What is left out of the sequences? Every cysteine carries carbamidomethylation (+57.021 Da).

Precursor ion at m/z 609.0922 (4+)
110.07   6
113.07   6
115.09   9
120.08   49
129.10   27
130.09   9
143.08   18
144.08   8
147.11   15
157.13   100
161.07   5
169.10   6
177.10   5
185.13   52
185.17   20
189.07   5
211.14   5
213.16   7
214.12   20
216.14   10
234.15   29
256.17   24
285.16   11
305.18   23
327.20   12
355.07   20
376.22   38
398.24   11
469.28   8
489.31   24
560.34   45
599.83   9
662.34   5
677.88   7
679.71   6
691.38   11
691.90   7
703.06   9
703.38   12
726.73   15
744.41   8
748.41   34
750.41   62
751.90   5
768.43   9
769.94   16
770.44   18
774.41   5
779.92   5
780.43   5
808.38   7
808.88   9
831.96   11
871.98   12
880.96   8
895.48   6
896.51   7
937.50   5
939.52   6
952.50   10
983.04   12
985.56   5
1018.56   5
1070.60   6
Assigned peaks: 147.11 is y1; 234.15 is y2; 305.18 is y3; 376.22 is y4; 489.31 is y5; 560.34 is y6; 691.38 is y7; 748.41 is y8; 895.48 is y9; 952.50 is y10; 831.96 is y17²⁺; 939.52 is y19²⁺; 983.04 is y20²⁺; 1018.56 is y21²⁺; 703.06 is y22³⁺; 726.73 is y23³⁺; 750.41 is y24³⁺; 185.13 is b2; 256.17 is b3; 327.20 is b4; 398.24 is b5; 469.28 is b6; 769.94 is b17²⁺; 871.98 is b19²⁺; 937.50 is b20²⁺; 129.10 is y1-H2O; 130.09 is y1-NH3; 216.14 is y2-H2O; 157.13 is a2; 115.09 is int(AA-CO); 143.08 is int(AA); 161.07 is int(GM-CO); 185.17 is int(VL-CO); 189.07 is int(GM); 213.16 is int(VL); 214.12 is int(AAA); 285.16 is int(AAAA); 120.08 is immonium F; 770.44 is b17²⁺ 13C
Candidate: ALAAAASSKGGRVLEVGFGMAIAASK, confident
Monoisotopic mass: 2432.3210 Da
Intensity explained: 81%
Backbone bonds with an ion: 17 of 25
Protein's organism: Homo sapiens
Order not shown by the fragments: A1-L2, S8-K9, G10-V16

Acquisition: Species of origin: Homo sapiens. Ion dissociation was performed by HCD.